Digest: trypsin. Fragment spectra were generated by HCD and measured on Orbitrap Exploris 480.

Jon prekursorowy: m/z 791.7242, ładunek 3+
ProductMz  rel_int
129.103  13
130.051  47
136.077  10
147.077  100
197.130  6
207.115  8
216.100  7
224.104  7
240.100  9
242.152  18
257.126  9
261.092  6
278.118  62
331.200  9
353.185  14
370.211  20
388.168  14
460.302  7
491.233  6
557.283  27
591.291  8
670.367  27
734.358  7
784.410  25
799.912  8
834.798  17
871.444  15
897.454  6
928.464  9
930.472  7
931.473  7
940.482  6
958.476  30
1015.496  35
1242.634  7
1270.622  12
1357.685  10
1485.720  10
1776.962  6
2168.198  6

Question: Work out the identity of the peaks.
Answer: 130.051: y(1)-17 | 147.077: y(1) | 216.100: int(SQ) | 242.152: int(QL) | 257.126: int(QQ) | 261.092: y(2)-17 | 278.118: y(2) | 370.211: int(QLQ) | 388.168: y(3)-18 | 557.283: b(6) | 591.291: b(13)-18^2+ | 670.367: b(7) | 734.358: b(16)-18^2+ | 784.410: b(8) | 871.444: b(9) | 958.476: b(10) | 1015.496: b(11) | 1242.634: a(14) | 1270.622: b(14) | 1485.720: b(16)

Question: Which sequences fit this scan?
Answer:
1) RSAGGQLNSSGPSASQLQQLQMQ, 99%

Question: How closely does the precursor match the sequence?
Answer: Error +0.2 ppm vs. calculated m/z 791.7240.